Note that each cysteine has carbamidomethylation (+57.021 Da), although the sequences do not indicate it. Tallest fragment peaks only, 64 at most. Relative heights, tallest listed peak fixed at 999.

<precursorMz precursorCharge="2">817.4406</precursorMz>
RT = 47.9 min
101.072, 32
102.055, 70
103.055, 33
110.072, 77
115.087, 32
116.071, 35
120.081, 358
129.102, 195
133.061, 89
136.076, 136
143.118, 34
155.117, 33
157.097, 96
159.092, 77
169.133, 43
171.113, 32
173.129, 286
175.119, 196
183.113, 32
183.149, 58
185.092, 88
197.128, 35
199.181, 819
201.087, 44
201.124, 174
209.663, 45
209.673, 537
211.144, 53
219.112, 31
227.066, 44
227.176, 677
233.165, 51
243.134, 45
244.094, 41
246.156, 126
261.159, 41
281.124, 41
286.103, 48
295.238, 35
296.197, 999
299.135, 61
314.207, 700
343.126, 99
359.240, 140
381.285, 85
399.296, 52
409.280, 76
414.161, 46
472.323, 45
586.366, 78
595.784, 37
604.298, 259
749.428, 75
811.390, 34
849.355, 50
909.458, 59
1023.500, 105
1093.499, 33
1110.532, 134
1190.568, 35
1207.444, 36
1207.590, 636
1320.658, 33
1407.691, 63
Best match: LLSLPSNCYNILAR
Probability correct: 99%
Molecular formula: C72H120N20O21S; Error: +0.5 ppm; Bond coverage: 12 of 13; Residues the ladder does not order: none
Fragment ions: [(296.197, "b3-H2O"), (199.181, "a2"), (314.207, "b3"), (227.176, "b2"), (1207.590, "y10"), (173.129, "int. LS-CO"), (604.298, "y10^2"), (175.119, "y1"), (201.124, "int. LS"), (359.240, "y3"), (136.076, "immonium Y"), (1110.532, "y9"), (246.156, "y2"), (1023.500, "y8"), (157.097, "int. PS-CO"), (185.092, "int. PS"), (586.366, "y5"), (409.280, "b4-H2O"), (749.428, "y6"), (1407.691, "y12"), (299.135, "int. PSN"), (909.458, "y7"), (183.149, "int. LP-CO"), (211.144, "int. LP"), (472.323, "y4"), (281.124, "int. PSN-H2O"), (595.784, "y10-NH3^2"), (1190.568, "y10-NH3"), (1093.499, "y9-NH3"), (1320.658, "y11"), (183.113, "int. LS-H2O")]

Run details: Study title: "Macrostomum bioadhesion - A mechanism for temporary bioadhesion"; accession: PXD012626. Taxonomy: Macrostomum lignano. Experimental condition: strain: DV1. Protease for the digest: trypsin. The fragmentation method was HCD, and the measurements were made on Q Exactive.